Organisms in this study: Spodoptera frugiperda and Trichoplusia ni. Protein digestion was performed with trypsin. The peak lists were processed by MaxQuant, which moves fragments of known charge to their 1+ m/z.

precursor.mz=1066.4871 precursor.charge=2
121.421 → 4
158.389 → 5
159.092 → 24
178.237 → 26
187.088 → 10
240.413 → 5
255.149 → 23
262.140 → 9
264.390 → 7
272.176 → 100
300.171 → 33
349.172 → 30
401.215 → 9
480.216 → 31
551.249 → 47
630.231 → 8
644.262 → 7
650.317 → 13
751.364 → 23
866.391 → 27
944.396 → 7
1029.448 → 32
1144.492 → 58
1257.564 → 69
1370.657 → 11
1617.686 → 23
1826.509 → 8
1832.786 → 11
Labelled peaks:
| m/z | ion |
|---|---|
| 272.176 | a2 |
| 1257.564 | y11 |
| 1144.492 | y10 |
| 551.249 | y5 |
| 300.171 | b2 |
| 1029.448 | y9 |
| 480.216 | y4 |
| 349.172 | y3 |
| 866.391 | y8 |
| 159.092 | immonium W |
| 1617.686 | y14 |
| 751.364 | y7 |
| 650.317 | y6 |
| 1832.786 | y16 |
| 1370.657 | y12 |
| 262.140 | y2 |
| 401.215 | b3 |
Possible peptides:
1) WITNSC[Carbamidomethyl]ILDYDTVAMSDK [very high]
Molecular formula: C92H142N22O32S2
Theoretical neutral mass: 2130.9602 Da
Precursor error: -0.3 ppm
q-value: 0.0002
Order taken from the database: W1-I2, S5-C6, D17-K18